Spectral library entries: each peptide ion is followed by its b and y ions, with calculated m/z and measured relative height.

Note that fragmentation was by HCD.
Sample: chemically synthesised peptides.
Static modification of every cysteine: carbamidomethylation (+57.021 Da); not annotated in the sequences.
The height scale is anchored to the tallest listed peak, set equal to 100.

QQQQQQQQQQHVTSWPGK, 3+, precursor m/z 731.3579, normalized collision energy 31
147.113	13	y(1)
204.134	12	y(2)
257.124	33	b(2)
301.187	100	y(3)
385.183	20	b(3)
456.240	4	y(8)(2+)
487.266	8	y(4)
513.242	6	b(4)
574.298	6	y(5)
584.299	4	y(10)(2+)
641.300	4	b(5)
648.328	6	y(11)(2+)
675.346	14	y(6)
712.357	7	y(12)(2+)
759.364	6	b(12)(2+)
774.414	8	y(7)
776.387	8	y(13)(2+)
840.416	6	y(14)(2+)
897.417	2	b(7)
904.445	5	y(15)(2+)
911.473	7	y(8)
968.475	4	y(16)(2+)
1023.480	3	b(17)(2+)
1039.532	4	y(9)
1167.591	2	y(10)
1423.708	2	y(12)

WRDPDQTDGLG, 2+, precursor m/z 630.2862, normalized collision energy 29
189.123	16	y(2)
246.145	7	y(3)
343.188	10	b(2)
399.680	5	b(6)(2+)
450.204	5	b(7)(2+)
458.215	8	b(3)
507.717	4	b(8)(2+)
536.228	27	b(9)(2+)
537.247	3	y(10)(2+)
592.770	15	b(10)(2+)
670.294	21	b(5)
798.353	22	b(6)
899.401	12	b(7)
1014.428	26	b(8)
1071.449	100	b(9)

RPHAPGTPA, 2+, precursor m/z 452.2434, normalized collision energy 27
187.108	100	y(2)
254.161	9	b(2)
359.193	11	b(7)(2+)
442.230	6	y(5)
462.257	10	b(4)
616.331	6	b(6)
717.379	64	b(7)

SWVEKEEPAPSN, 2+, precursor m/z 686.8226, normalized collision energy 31
133.061	9	y(1)
220.093	18	y(2)
274.119	49	b(2)
317.146	100	y(3)
373.187	9	b(3)
388.183	5	y(4)
485.235	23	y(5)
493.235	2	b(8)(2+)
502.230	6	b(4)
528.753	1	b(9)(2+)
577.280	1	b(10)(2+)
614.278	2	y(6)
630.325	3	b(5)
743.321	1	y(7)
759.367	11	b(6)
871.416	9	y(8)
888.410	26	b(7)
985.463	3	b(8)
1000.458	16	y(9)
1056.500	39	b(9)
1099.527	25	y(10)
1240.584	2	b(11)

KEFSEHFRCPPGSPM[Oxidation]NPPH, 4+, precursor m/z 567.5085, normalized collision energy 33
156.077	100	y(1)
175.595	2	y(3)(2+)
253.130	33	y(2)
258.145	5	b(2)
306.134	1	y(5)(2+)
350.182	70	y(3)
354.660	43	y(6)(2+)
379.677	3	b(6)(2+)
405.213	1	b(3)
407.854	9	b(9)(3+)
440.205	5	b(10)(3+)
453.211	1	b(7)(2+)
464.225	19	y(4)
491.563	8	b(12)(3+)
492.245	3	b(4)
520.573	5	b(13)(3+)
531.262	4	b(8)(2+)
611.261	21	y(5)
611.277	21	b(9)(2+)
621.288	4	b(5)
659.803	10	b(10)(2+)
681.806	1	y(12)(2+)
708.313	14	y(6)
708.330	14	b(11)(2+)
736.841	18	b(12)(2+)
758.347	7	b(6)
780.357	22	b(13)(2+)
852.367	2	y(8)
905.415	2	b(7)
959.422	2	b(16)(2+)
1061.516	1	b(8)
1221.547	1	b(9)